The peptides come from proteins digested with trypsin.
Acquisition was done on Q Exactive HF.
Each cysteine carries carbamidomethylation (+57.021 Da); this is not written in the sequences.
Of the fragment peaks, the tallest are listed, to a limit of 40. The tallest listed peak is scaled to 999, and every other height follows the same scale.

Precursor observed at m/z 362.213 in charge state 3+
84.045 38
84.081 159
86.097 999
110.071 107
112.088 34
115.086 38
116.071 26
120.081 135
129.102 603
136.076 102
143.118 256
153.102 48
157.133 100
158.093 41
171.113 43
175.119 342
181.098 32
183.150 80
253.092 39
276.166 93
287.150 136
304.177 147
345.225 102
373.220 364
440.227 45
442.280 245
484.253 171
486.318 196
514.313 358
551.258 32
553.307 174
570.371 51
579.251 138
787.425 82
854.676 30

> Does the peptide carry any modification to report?
No, none to report.

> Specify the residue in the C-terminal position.
R, that is, arginine.

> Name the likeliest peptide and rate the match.
FRPLPTPTR (0.99)

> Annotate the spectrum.
* 86.10 = Imm-L/I
* 112.09 = Imm-R-NH3
* 120.08 = Imm-F
* 158.09 = y1-NH3+
* 175.12 = y1+
* 276.17 = y2+
* 287.15 = b2-NH3+
* 304.18 = b2+
* 373.22 = y3+
* 486.32 = a4+
* 514.31 = b4+
* 553.31 = y5-H2O+

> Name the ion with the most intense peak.
That peak, m/z 86.097, is Imm-L/I: the immonium ion of leucine or isoleucine.

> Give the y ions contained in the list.
y1, y2 and y3.

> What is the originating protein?
Cation-transporting P-type ATPase B (F6W70_17550, A0AAD3X007, Microbacterium maritypicum), residues 737 to 745.